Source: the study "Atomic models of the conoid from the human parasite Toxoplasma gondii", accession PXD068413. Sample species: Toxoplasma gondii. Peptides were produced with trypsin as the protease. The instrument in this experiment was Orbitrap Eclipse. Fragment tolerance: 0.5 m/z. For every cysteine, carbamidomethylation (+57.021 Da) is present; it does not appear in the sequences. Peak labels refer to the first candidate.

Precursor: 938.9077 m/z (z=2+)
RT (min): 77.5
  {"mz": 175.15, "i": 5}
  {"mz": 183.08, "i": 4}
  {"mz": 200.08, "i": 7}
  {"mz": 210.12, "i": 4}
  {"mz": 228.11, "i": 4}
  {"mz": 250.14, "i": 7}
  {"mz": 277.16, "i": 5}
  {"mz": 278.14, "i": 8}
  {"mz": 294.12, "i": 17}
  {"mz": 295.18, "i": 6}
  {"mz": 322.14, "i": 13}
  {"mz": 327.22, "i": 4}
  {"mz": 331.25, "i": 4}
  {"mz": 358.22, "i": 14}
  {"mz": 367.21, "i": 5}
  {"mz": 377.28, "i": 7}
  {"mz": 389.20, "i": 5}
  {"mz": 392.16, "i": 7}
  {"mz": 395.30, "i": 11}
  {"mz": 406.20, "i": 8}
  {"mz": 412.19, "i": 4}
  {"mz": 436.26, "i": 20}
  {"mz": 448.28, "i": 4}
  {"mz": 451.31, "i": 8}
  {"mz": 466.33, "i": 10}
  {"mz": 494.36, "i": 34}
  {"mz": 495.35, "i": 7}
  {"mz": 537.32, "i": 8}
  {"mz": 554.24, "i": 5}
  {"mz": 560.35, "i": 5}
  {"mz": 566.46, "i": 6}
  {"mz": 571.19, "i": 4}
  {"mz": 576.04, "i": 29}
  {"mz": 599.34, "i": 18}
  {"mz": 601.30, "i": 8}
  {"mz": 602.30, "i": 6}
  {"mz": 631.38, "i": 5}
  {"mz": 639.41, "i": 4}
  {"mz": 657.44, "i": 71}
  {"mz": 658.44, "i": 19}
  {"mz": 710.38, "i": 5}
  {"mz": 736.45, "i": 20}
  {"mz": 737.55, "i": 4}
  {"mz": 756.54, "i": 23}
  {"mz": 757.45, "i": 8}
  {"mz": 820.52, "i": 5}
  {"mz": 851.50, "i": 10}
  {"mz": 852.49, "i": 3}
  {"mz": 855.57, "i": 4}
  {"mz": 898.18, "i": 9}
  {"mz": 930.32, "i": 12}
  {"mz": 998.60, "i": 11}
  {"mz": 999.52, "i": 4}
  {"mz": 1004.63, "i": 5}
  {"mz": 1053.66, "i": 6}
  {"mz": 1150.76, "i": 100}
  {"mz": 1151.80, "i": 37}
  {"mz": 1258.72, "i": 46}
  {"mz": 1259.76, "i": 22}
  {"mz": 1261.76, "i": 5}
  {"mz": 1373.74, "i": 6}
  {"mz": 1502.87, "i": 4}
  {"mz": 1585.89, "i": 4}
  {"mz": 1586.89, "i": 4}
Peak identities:
  175.15 y1
  210.12 b2-H2O
  228.11 b2
  358.22 b3-NH3
  451.31 y3
  566.46 y4
  601.30 b5-H2O
  736.45 y6
  737.55 y6 isotope
  851.50 y7
  852.49 y7 isotope
  930.32 parent-H2O²⁺
  998.60 y8
  999.52 y8 isotope
  1258.72 y10
  1259.76 y10 isotope
  1373.74 y11
  1502.87 y12
Ranked matches:
1. QVM[Oxidation]EDPYFDGIDFER (very high, 98%)
Modifications: oxidation on M3; Mass error: +1.2 ppm; Intensity explained: 25%; Backbone bonds with an ion: 10 of 14; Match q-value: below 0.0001; Source protein: Serine/threonine-protein kinase WNG1 (ROP35, A0A7J6K7Y0); Position in protein: 586-600; Organism: Toxoplasma gondii; Order not shown by the fragments: Q1-V2, P6-Y7, G10-I11, F13-E14